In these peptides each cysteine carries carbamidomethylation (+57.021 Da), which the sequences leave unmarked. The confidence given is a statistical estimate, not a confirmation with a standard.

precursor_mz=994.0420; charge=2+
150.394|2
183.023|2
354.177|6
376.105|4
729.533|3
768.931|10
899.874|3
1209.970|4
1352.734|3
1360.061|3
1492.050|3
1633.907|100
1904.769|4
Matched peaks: y16 2+ 768.931 | y17 1633.907 | b5 354.177
Proposed peptide: GGPAAPPPTPAPPPAPVAAPTR, 0.60
Observed mass: 1986.069 Da

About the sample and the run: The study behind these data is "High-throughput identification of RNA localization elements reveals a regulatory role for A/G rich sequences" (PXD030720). Derived from Mus musculus. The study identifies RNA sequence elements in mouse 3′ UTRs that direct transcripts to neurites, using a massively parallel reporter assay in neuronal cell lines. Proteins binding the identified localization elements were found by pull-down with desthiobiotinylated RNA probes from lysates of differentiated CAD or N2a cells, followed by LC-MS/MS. Experimental condition: material: RNA pull-down eluate from differentiated neuronal cell lysate; extract: desthiobiotinylated RNA affinity purification. Protein cleavage by trypsin. Analysis was carried out on Q Exactive HF. These are deconvoluted peaks, so an ion of higher charge, the precursor included, can appear at its 1+ m/z.